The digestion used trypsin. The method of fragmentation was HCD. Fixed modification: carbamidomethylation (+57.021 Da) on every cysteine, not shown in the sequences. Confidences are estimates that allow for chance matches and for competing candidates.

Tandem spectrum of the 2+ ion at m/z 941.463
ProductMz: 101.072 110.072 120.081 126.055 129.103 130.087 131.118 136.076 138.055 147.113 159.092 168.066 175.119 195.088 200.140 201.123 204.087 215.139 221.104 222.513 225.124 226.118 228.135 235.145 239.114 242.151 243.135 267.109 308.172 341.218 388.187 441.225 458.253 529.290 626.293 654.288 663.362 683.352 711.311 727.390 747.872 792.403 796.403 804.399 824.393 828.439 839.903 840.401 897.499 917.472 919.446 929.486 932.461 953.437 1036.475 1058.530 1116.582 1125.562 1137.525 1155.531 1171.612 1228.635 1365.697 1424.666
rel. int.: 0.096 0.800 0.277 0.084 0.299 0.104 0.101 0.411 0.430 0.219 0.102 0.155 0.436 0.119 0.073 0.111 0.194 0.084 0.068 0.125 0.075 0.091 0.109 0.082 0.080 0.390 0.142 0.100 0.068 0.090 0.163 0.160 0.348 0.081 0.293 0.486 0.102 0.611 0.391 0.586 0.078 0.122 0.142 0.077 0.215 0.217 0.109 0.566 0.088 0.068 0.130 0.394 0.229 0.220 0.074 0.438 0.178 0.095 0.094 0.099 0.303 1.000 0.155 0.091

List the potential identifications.
[-17.0265]-QYLEHGLETTPTAPWR
Probability correct: 99%

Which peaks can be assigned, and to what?
immonium Q at 101.072, immonium H at 110.072, immonium Y at 136.076, immonium W at 159.092, y1 at 175.119, HG internal at 195.088, LE-CO internal at 215.139, LE-H2O internal at 225.124, EH-CO internal at 239.114, LE internal at 243.135, EH internal at 267.109, HGL internal at 308.172, b3 at 388.187, y3-NH3 at 441.225, y3 at 458.253, y4 at 529.290, a5 at 626.293, b5 at 654.288, y12^2+ at 683.352, b6 at 711.311, y6 at 727.390, y13^2+ at 747.872, a7 at 796.403, b7 at 824.393, y7 at 828.439, y8 at 929.486, precursor-H2O^2+ at 932.461, b8 at 953.437, b9-H2O at 1036.475, y9 at 1058.530, b10-H2O at 1137.525, b10 at 1155.531, y10 at 1171.612, y11 at 1228.635, y12 at 1365.697, b13 at 1424.666